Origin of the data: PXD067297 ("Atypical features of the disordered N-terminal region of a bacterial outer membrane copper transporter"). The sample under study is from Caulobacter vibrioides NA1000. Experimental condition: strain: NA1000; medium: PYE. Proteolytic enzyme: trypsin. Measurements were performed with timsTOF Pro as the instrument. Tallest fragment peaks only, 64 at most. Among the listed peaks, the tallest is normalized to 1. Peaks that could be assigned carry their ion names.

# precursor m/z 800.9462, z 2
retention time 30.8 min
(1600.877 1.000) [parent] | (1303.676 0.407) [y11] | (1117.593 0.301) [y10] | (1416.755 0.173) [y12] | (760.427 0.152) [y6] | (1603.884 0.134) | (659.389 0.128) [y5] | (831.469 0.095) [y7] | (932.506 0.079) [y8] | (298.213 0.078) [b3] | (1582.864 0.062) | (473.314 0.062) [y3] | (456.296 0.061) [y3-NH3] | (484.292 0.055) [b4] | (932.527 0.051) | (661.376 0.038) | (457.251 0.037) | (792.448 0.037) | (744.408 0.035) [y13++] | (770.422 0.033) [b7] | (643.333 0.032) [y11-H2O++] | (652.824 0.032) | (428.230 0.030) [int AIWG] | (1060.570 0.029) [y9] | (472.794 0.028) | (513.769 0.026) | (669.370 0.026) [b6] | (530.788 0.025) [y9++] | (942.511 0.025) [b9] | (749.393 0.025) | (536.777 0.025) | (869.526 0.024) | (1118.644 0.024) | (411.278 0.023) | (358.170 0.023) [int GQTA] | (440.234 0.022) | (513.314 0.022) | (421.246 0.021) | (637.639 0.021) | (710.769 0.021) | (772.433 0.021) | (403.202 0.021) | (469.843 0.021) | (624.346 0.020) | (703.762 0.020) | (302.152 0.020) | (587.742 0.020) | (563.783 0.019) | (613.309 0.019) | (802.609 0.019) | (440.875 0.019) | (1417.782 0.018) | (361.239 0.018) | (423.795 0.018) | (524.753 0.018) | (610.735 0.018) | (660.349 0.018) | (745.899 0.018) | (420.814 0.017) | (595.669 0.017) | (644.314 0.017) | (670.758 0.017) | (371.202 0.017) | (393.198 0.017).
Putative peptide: LAIWGQTATGELK(+57.02)R (70%)